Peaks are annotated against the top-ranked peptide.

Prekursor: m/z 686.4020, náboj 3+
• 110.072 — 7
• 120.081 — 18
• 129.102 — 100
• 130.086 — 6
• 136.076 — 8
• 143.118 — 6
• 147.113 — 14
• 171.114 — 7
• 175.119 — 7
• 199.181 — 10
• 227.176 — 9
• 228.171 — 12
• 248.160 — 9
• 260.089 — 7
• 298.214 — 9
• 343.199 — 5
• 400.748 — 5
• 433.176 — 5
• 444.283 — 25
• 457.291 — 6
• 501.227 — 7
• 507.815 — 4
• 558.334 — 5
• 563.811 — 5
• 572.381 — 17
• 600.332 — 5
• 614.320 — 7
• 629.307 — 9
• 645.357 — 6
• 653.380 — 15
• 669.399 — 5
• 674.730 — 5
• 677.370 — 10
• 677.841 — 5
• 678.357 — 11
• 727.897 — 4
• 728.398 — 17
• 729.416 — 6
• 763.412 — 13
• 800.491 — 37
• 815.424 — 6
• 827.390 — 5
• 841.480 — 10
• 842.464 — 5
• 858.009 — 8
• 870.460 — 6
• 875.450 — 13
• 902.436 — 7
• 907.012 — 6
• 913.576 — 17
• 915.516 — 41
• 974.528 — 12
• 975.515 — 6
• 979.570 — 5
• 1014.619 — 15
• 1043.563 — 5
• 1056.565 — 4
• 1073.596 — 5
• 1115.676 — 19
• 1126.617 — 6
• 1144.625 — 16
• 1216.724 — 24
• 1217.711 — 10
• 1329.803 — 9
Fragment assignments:
mz,ion
147.113,y1 +K
248.160,y2 +T
444.283,y4 +PV
572.381,y5 +K
800.491,y7 +LD
400.748,y7^2
913.576,y8 +L
457.291,y8^2
1014.619,y9 +T
507.815,y9^2
1115.676,y10 +T
558.334,y10^2
1216.724,y11 +T
1329.803,y12 +I
858.009,y16^2
915.516,y17^2 +D
979.570,y18^2 +K
653.380,y18^3
228.171,b2 +VK
343.199,b3 +D
600.332,b6 +GSL
728.398,b7 +Q
841.480,b8 +I
1043.563,b10 +TT
1144.625,b11 +T
129.102,y1-H2O
130.086,y1-NH3
669.399,y6-H2O
907.012,y17-NH3^2
1126.617,b11-H2O
563.811,b11-H2O^2
199.181,int. LL-CO
227.176,int. LL
260.089,int. DGS
Candidate sequences:
  VKDGSLQITTTLLDKPVTK | very high, 99%
PTMs: none
Chemical formula: C91H161N23O30
Monoisotopic mass: 2056.1780 Da
Error: +3.0 ppm
Cleavages seen: 14 of 18
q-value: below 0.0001
Protein: Glycoside hydrolase family 16 (Celly_0436, F0R9E9)
Taxon: Cellulophaga lytica
Precursor neutral mass: 2056.184 Da
Residues whose order the peaks leave open: G4-L6, L13-D14, P16-V17

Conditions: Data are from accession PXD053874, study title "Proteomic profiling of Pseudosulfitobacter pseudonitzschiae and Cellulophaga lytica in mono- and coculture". Species listed for the study: Cellulophaga lytica and Pseudosulfitobacter pseudonitzschiae. Recorded for this sample: material: cells from agar colonies; medium: RMAR agar (1.2% agar). Proteolytic enzyme: trypsin. The peptide ions were fragmented by HCD; the mass spectrometer was Orbitrap Exploris 480.